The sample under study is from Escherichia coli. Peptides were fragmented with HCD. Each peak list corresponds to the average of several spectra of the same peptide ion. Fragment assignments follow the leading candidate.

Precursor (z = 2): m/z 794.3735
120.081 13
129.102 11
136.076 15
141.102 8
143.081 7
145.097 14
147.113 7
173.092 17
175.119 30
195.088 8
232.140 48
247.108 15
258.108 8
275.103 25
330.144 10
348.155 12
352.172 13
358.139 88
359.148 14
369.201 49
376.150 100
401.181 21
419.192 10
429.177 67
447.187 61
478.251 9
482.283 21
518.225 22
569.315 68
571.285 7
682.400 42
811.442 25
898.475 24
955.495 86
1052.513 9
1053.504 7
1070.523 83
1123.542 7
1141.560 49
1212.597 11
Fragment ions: 376.150 b3; 358.139 b3-H2O; 955.495 y9; 1070.523 y10; 569.315 y5; 429.177 b4-H2O; 447.187 b4; 369.201 y3; 1141.560 y11; 232.140 y2; 682.400 y6; 175.119 y1; 811.442 y7; 275.103 b2; 898.475 y8; 518.225 b5; 482.283 y4; 173.092 internal-TA; 136.076 imm Y; 247.108 a2; 359.148 b3-H2O isotope; 145.097 internal-TA-CO; 352.172 y3-NH3; 348.155 a3; 1212.597 y12; 419.192 a4; 1052.513 y10-H2O; 478.251 y9(2+); 258.108 internal-AAD; 195.088 internal-HG; 143.081 internal-AA; 571.285 y11(2+); 1123.542 y11-H2O; 1053.504 y10-NH3
Ranking: {"Q[-17.0265]YTAADGSEISLHGR": "99%"}
Elemental formula: C67H102N20O25
Matched intensity: 94%
Cleavages seen: 13 of 14